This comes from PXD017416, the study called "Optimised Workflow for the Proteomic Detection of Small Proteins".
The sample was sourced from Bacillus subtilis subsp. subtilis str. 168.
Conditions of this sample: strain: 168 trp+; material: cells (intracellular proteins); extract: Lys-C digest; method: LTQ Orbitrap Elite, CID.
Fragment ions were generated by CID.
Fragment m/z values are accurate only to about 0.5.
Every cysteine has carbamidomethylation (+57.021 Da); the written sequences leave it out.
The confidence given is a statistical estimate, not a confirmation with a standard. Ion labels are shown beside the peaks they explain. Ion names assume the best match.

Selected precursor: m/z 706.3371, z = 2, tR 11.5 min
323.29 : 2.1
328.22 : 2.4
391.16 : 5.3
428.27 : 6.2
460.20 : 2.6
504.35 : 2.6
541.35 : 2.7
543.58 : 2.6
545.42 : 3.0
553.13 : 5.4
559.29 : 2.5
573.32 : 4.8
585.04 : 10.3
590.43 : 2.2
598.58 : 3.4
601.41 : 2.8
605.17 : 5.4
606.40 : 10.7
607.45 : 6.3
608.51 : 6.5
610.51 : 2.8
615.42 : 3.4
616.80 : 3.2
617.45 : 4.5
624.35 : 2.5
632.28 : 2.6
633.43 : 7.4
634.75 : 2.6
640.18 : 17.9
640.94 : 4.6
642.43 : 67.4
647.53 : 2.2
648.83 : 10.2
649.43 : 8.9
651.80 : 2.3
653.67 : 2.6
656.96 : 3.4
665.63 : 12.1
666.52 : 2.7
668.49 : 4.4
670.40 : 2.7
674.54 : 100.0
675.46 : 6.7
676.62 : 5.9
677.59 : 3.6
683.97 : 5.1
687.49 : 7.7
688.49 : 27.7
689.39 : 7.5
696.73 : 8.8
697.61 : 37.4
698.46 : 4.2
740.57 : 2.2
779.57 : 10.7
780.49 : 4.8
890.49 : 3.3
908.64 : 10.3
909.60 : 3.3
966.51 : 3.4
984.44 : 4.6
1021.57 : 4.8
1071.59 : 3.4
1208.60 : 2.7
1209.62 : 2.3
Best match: not identified